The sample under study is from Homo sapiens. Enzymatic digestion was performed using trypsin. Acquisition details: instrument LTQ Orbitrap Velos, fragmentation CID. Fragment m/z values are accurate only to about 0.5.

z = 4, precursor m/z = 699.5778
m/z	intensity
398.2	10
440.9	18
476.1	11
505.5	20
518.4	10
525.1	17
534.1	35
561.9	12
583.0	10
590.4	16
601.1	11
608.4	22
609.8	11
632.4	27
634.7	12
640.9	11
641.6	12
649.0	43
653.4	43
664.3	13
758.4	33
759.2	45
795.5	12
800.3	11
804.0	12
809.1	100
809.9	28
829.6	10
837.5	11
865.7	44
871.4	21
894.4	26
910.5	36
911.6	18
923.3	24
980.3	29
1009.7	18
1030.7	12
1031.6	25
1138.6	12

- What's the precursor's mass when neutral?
  The neutral mass is 2794.282 Da, from (m/z − 1.00728) × 4.

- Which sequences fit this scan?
  ADVKGHGATNDLTFTEEVDMKEMEK (99%)

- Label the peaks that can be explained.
  505.5 y8++ | 518.4 y4-H2O+ | 534.1 b11++ | 590.4 b6-H2O+ or b12++ | 608.4 b6+ | 640.9 b13++ | 664.3 y5+ | 758.4 y12++ | 795.5 y6+ | 809.1 y13++ | 829.6 b16++ | 837.5 b9+ | 865.7 y14++ | 910.5 y7+ | 911.6 y7+ isotope | 923.3 y15++ | 980.3 y16++ | 1009.7 y8+ | 1030.7 y17++ | 1138.6 y9+

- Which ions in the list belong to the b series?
  b6, b9, b11, b13 and b16.

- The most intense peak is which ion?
  The signal at m/z 809.1 corresponds to y13++, namely the last 13 residues (TFTEEVDMKEMEK), charge 2+.